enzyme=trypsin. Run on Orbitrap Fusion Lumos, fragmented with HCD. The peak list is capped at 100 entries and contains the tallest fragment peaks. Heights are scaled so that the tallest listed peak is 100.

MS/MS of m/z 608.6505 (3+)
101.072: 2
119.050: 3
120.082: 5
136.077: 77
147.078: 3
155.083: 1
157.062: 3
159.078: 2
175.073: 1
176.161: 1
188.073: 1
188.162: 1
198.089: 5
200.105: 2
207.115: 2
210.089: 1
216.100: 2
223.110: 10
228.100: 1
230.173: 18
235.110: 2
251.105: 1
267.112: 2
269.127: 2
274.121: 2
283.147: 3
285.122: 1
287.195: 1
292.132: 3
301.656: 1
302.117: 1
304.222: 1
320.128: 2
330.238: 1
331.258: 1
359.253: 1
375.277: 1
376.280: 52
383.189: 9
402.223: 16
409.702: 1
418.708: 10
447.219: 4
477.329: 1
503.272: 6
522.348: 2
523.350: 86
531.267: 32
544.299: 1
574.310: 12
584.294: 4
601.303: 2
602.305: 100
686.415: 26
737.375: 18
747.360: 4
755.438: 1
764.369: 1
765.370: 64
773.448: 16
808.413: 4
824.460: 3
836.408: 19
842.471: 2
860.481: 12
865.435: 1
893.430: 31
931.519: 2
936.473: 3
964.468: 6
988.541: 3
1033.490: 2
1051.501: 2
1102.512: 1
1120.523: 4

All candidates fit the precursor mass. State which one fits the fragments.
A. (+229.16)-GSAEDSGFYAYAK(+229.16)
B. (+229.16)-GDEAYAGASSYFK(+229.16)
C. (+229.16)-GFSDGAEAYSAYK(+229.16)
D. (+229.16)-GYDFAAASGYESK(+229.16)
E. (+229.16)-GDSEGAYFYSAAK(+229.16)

Option B: (+229.16)-GDEAYAGASSYFK(+229.16). Matched fragment ions of the b and y series: 3 for A, 16 for B, 7 for C, 2 for D and 3 for E.

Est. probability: 0.99
Fragment ions: imm. F = 120.082 | imm. Y = 136.077 | int. SS-CO = 147.078 | int. SS-H2O = 157.062 | int. AS = 159.078 | int. SS = 175.073 | int. GAS-H2O = 198.089 | int. AGA = 200.105 | int. AY-CO = 207.115 | int. GAS = 216.100 | int. SY-CO = 223.110 | cleaved tag = 230.173 | int. AY = 235.110 | int. SY = 251.105 | b1+ = 287.195 | int. YAG = 292.132 | y1-NH3+ = 359.253 | y1+ = 376.280 | b2+ = 402.223 | a3+ = 503.272 | y2+ = 523.350 | b3+ = 531.267 | a4+ = 574.310 | b4-H2O+ = 584.294 | b4+ = 602.305 | y3+ = 686.415 | a5+ = 737.375 | b5-H2O+ = 747.360 | y4-H2O+ = 755.438 | b5+ = 765.370 | y4+ = 773.448 | a6+ = 808.413 | b6+ = 836.408 | y5-H2O+ = 842.471 | y5+ = 860.481 | a7+ = 865.435 | b7+ = 893.430 | y6+ = 931.519 | a8+ = 936.473 | b8+ = 964.468 | y7+ = 988.541 | b9-H2O+ = 1033.490 | b9+ = 1051.501 | b10-H2O+ = 1120.523